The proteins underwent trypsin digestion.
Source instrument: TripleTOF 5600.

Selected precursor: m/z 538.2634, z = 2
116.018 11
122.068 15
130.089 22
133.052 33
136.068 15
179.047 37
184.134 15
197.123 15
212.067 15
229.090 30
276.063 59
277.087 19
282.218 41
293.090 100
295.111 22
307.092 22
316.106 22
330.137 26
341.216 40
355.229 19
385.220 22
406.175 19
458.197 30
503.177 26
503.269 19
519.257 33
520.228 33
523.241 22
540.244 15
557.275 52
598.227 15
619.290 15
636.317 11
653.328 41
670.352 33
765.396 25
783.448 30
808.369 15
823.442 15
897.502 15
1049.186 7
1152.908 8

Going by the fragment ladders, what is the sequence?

The neutral mass is 1074.512 Da for the 2+ precursor at m/z 538.2634.

y series, read from the C-terminus, beginning at water plus a proton (19.018):
y1 179.047: +160.029 = C(+57.02)
y2 293.090: +114.043 = N
y3 406.175: +113.085 = L/I
y4 519.257: +113.082 = L/I
Step from the last y ion to MH+: 556.26 = a gap that this step does not resolve

Beginning at a proton (1.007), read the b ions from the N-terminus:
b2 229.090: +228.083 = possibly M + P, or N + N (order not shown)
b3 330.137: +101.047 = T
b4 458.197: +128.060 = Q
b5 557.275: +99.078 = V
b6 670.352: +113.077 = L/I
b7 783.448: +113.096 = L/I
b8 897.502: +114.054 = N
Interval from the last b ion to the full peptide (MH+ less H2O): 160.01 = C(+57.02)

Putting the steps together: <228.083>TQVLLNC(cam). This is not a full sequence. Leu and Ile weigh the same, so both are written L.

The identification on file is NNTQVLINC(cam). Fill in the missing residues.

228.083 Da is NN, whose residues add up to 228.086.
Calculated mass 1074.513 Da; observed 1074.512 Da.

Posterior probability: 0.99
Annotation: 293.090 y2, 276.063 y2-NH3, 557.275 b5, 653.328 b6-NH3, 341.216 QVL internal, 179.047 y1, 519.257 y4, 670.352 b6, 229.090 b2, 458.197 b4, 783.448 b7, 330.137 b3, 765.396 b7-H2O, 406.175 y3, 212.067 b2-NH3, 540.244 b5-NH3, 897.502 b8